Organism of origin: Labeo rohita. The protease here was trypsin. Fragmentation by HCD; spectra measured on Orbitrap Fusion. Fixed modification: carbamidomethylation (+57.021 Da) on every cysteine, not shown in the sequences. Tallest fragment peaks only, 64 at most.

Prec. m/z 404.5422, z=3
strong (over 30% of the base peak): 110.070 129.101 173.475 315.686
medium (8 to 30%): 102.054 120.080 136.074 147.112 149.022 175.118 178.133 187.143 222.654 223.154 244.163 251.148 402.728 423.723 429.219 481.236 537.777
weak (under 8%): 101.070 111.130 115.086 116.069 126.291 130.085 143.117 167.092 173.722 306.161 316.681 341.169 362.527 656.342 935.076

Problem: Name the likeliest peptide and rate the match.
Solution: HLDTDGELRR
Probability: 99%

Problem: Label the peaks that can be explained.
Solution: 102.05 [Imm-E]; 110.07 [Imm-H]; 175.12 [y1]; 222.65 [y3++]; 223.15 [a2]; 251.15 [b2]; 315.69 [y5++]; 423.72 [y7++]; 481.24 [y8++]; 537.78 [y9++]

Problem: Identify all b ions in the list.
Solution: b2.

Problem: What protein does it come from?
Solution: Utrophin-like isoform X1 (ROHU_035838, A0A498LAJ2), residues 646 to 655; it is shared, with other genes numbering 2.

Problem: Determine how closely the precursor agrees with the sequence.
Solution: Error in ppm: -0.6 (calculated m/z 404.5424).